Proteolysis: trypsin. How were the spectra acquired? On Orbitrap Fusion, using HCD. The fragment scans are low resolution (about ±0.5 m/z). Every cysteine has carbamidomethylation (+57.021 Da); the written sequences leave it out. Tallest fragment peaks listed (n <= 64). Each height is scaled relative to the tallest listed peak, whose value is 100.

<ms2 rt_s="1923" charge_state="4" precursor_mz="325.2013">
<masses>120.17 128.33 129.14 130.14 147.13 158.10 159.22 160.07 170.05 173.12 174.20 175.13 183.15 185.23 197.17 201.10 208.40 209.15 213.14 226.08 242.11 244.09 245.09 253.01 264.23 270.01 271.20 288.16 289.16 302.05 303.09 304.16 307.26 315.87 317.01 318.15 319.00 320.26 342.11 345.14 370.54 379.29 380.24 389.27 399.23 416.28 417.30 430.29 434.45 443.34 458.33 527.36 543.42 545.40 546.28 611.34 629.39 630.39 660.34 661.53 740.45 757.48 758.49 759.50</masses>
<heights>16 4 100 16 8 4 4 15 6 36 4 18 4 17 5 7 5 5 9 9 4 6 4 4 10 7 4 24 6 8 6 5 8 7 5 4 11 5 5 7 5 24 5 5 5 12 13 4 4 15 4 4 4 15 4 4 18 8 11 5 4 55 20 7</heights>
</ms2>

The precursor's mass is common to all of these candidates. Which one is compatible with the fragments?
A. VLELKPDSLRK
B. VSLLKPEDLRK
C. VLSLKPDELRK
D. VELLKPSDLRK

Candidate C. The matched b and y ions number 7 for A, 10 for B, 13 for C and 5 for D.

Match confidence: 0.99
Identified fragments:
- y1+, 147.13
- y3+, 416.28
- y4+, 545.40
- y5+, 660.34
- y6+, 757.48
- y6++, 379.29
- y7++, 443.34
- y9++, 543.42
- b2+, 213.14
- y1-H2O+, 129.14
- y3-NH3+, 399.23
- y4-H2O+, 527.36
- a2+, 185.23
- y4+ isotope, 546.28
- y5+ isotope, 661.53
- y6+ isotope, 758.49